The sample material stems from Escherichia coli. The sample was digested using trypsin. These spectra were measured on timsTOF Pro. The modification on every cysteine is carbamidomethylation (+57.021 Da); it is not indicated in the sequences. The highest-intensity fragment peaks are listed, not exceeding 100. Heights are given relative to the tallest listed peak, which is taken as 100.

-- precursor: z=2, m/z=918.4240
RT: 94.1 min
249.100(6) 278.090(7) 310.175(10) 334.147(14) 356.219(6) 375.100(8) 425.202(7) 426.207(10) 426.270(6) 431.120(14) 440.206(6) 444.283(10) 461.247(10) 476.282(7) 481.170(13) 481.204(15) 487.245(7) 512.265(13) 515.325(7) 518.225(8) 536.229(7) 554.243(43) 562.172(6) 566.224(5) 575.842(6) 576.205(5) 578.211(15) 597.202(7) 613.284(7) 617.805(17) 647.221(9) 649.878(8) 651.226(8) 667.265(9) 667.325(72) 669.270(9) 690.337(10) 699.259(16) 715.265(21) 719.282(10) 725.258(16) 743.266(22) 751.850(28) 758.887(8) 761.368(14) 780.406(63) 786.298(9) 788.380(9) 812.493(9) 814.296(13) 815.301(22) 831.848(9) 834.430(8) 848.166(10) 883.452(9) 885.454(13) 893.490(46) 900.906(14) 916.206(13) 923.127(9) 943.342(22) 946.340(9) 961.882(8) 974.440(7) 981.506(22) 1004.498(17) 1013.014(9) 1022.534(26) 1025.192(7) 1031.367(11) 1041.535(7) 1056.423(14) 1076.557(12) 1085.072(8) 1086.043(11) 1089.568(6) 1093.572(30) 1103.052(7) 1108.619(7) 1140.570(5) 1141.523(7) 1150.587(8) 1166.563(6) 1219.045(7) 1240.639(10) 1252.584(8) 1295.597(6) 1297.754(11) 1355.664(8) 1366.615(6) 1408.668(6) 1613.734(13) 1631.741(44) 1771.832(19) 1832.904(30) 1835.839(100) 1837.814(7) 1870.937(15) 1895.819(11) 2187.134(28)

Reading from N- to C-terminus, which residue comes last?
K (lysine).

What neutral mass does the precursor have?
The expression (m/z − 1.00728) × 2 evaluates to 1834.833 Da.

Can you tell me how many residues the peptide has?
15 residues.

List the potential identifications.
1. GFEM(ox)DFAELLLEDYK	99%

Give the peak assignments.
310.175	y2
425.202	y3
554.243	y4
667.325	y5
780.406	y6
893.490	y7
1022.534	y8
1093.572	y9
1240.639	y10
1355.664	y11
751.850	y12^2
1631.741	y13
481.170	b4
743.266	b6
814.296	b7
943.342	b8
1056.423	b9
536.229	y4-H2O
1076.557	y9-NH3
1613.734	y13-H2O
725.258	b6-H2O
1835.839	precursor
356.219	internal ELL